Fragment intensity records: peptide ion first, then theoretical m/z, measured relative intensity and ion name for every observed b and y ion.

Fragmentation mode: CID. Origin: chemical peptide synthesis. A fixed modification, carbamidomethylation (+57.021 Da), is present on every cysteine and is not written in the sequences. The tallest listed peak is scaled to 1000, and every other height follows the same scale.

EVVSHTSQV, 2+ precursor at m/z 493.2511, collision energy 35
mz 229.118 intens 216 b2, mz 246.145 intens 189 y2, mz 328.187 intens 54 b3, mz 333.177 intens 27 y3, mz 370.682 intens 135 b7^2+
mz 379.196 intens 162 y7^2+, mz 428.730 intens 81 y8^2+, mz 434.225 intens 1000 y4, mz 571.283 intens 27 y5, mz 658.315 intens 216 y6
mz 740.357 intens 108 b7, mz 757.384 intens 243 y7, mz 868.416 intens 81 b8

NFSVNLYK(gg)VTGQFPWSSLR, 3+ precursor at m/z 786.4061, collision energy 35
mz 262.119 intens 150 b2, mz 288.203 intens 20 y2, mz 349.151 intens 30 b3, mz 373.203 intens 150 y6^2+, mz 375.235 intens 40 y3
mz 446.737 intens 50 y7^2+, mz 448.219 intens 20 b4, mz 462.267 intens 90 y4, mz 510.767 intens 30 y8^2+, mz 539.277 intens 30 y9^2+
mz 540.777 intens 20 b8^2+, mz 562.262 intens 30 b5, mz 589.801 intens 150 y10^2+, mz 639.336 intens 120 y11^2+, mz 640.835 intens 100 b10^2+
mz 648.346 intens 90 y5, mz 669.346 intens 40 b11^2+, mz 675.346 intens 130 b6, mz 733.375 intens 130 b12^2+, mz 745.399 intens 860 y6
mz 760.404 intens 190 y12^2+, mz 806.910 intens 110 b13^2+, mz 838.409 intens 70 b7, mz 841.936 intens 540 y13^2+, mz 855.436 intens 20 b14^2+
mz 892.468 intens 260 y7, mz 898.478 intens 170 y14^2+, mz 948.476 intens 40 b15^2+, mz 955.500 intens 320 y15^2+, mz 991.992 intens 10 b16^2+
mz 1005.034 intens 510 y16^2+, mz 1020.526 intens 90 y8, mz 1035.508 intens 20 b17^2+, mz 1048.550 intens 1000 y17^2+, mz 1077.548 intens 230 y9
mz 1080.547 intens 70 b8, mz 1122.084 intens 30 y18^2+, mz 1178.595 intens 120 y10, mz 1179.616 intens 130 b9, mz 1277.664 intens 20 y11
mz 1280.663 intens 20 b10, mz 1465.743 intens 20 b12, mz 1612.812 intens 20 b13

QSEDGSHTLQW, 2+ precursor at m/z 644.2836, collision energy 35
mz 205.097 intens 314 y1, mz 216.098 intens 29 b2, mz 333.156 intens 229 y2, mz 342.677 intens 29 y5^2+, mz 345.140 intens 29 b3
mz 371.144 intens 29 b7^2+, mz 446.240 intens 86 y3, mz 460.167 intens 114 b4, mz 472.217 intens 29 y8^2+, mz 478.209 intens 57 b9^2+
mz 517.189 intens 29 b5, mz 542.239 intens 1000 b10^2+, mz 547.287 intens 100 y4, mz 580.254 intens 57 y10^2+, mz 604.221 intens 129 b6
mz 684.346 intens 86 y5, mz 741.280 intens 43 b7, mz 771.378 intens 71 y6, mz 828.400 intens 129 y7, mz 842.328 intens 43 b8
mz 943.427 intens 86 y8, mz 955.412 intens 386 b9, mz 1072.469 intens 57 y9, mz 1083.470 intens 471 b10, mz 1159.501 intens 14 y10

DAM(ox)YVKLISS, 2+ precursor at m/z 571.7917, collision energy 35
mz 193.082 intens 220 y2, mz 306.166 intens 20 y3, mz 334.107 intens 100 b3, mz 405.242 intens 10 y7^2+, mz 419.250 intens 60 y4
mz 475.754 intens 210 b8^2+, mz 478.760 intens 260 y8^2+, mz 497.170 intens 150 b4, mz 514.278 intens 50 y9^2+, mz 519.270 intens 520 b9^2+
mz 547.345 intens 300 y5, mz 596.238 intens 310 b5, mz 646.413 intens 170 y6, mz 724.333 intens 20 b6, mz 809.477 intens 240 y7
mz 837.417 intens 180 b7, mz 950.502 intens 1000 b8, mz 956.512 intens 20 y8, mz 1037.534 intens 70 b9

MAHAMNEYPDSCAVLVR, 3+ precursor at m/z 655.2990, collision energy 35
mz 274.187 intens 40 y2, mz 328.636 intens 10 b6^2+, mz 359.207 intens 10 y6^2+, mz 387.271 intens 130 y3, mz 393.157 intens 20 b7^2+
mz 402.723 intens 20 y7^2+, mz 411.181 intens 10 b4, mz 474.689 intens 270 b8^2+, mz 486.340 intens 80 y4, mz 508.763 intens 1000 y9^2+
mz 523.215 intens 50 b9^2+, mz 542.221 intens 30 b5, mz 557.377 intens 70 y5, mz 580.729 intens 20 b10^2+, mz 590.295 intens 110 y10^2+
mz 624.245 intens 80 b11^2+, mz 704.260 intens 60 b12^2+, mz 717.408 intens 60 y6, mz 739.779 intens 90 b13^2+, mz 785.307 intens 150 b7
mz 789.313 intens 180 b14^2+, mz 804.440 intens 50 y7, mz 845.855 intens 120 b15^2+, mz 881.406 intens 20 y15^2+, mz 895.389 intens 150 b16^2+
mz 919.467 intens 60 y8, mz 948.370 intens 420 b8, mz 1016.519 intens 390 y9

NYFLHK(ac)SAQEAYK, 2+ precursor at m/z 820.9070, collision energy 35
mz 278.114 intens 90 b2, mz 310.176 intens 120 y2, mz 355.179 intens 10 y6^2+, mz 381.213 intens 140 y3, mz 425.182 intens 510 b3
mz 483.748 intens 30 y8^2+, mz 502.253 intens 50 b8^2+, mz 510.256 intens 160 y4, mz 538.266 intens 60 b4, mz 552.278 intens 320 y9^2+
mz 566.283 intens 60 b9^2+, mz 608.820 intens 140 y10^2+, mz 630.804 intens 90 b10^2+, mz 638.314 intens 120 y5, mz 666.323 intens 200 b11^2+
mz 675.325 intens 410 b5, mz 682.354 intens 680 y11^2+, mz 709.352 intens 200 y6, mz 747.854 intens 110 b12^2+, mz 763.886 intens 330 y12^2+
mz 796.384 intens 830 y7, mz 845.430 intens 480 b6, mz 932.462 intens 160 b7, mz 966.489 intens 880 y8, mz 1003.500 intens 110 b8
mz 1103.548 intens 1000 y9, mz 1131.558 intens 190 b9, mz 1216.632 intens 520 y10, mz 1260.601 intens 260 b10, mz 1331.638 intens 400 b11
mz 1363.700 intens 190 y11, mz 1494.701 intens 270 b12